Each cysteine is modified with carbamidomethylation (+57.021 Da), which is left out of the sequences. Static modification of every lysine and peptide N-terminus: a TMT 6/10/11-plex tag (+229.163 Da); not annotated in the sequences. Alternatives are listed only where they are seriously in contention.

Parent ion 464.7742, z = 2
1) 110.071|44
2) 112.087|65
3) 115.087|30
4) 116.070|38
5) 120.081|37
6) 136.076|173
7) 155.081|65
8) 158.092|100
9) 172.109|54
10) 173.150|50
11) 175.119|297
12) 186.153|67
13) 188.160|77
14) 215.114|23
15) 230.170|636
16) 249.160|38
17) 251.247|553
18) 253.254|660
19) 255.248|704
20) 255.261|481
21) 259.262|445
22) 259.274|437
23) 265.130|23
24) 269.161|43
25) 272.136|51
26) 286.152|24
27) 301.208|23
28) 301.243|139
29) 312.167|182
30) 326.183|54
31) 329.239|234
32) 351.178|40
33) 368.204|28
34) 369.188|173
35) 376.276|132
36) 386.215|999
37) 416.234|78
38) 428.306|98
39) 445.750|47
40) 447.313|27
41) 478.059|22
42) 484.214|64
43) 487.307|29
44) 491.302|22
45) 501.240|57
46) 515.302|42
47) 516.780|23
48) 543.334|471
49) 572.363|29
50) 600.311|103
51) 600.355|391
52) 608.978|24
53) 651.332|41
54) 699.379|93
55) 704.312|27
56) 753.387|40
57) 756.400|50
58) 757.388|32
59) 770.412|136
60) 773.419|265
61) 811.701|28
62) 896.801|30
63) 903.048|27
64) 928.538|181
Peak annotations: 175.12 y1 +R, 386.22 y4 +GPG, 501.24 y5 +D, 600.31 y6 +V, 329.24 b1 +V, 428.31 b2 +V, 543.33 b3 +D, 600.36 b4 +G, 158.09 y1-NH3, 215.11 y2-NH3, 312.17 y3-NH3, 368.20 y4-H2O, 369.19 y4-NH3, 484.21 y5-NH3, 301.24 a1, 572.36 a4, 928.54 precursor, 112.09 R-NH3 immonium, 230.17 tag ion
Possible sequences:
* VVDGPGR	very likely
Elemental formula: C37[13C]4H70N11[15N]O12
Calculated mass: 927.5341 Da
Error: -0.2 ppm
Matched intensity: 44%
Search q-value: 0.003
Protein: Proprotein convertase subtilisin/kexin type 5 (MGAL_10B076407, A0A8B6DSJ3)
Organism: Mytilus galloprovincialis
Observed mass: 927.534 Da

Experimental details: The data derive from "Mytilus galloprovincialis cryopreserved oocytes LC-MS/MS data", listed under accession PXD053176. Derived from Mytilus galloprovincialis. Experimental condition: material: oocytes; multiplexed conditions: seawater control, DMSO 1.5 M, ethylene glycol 1.5 M, each cryoprotectant with flash freezing or monitored slow freezing; fraction: 2. The digest was prepared with trypsin. Data were collected on LTQ Orbitrap Elite.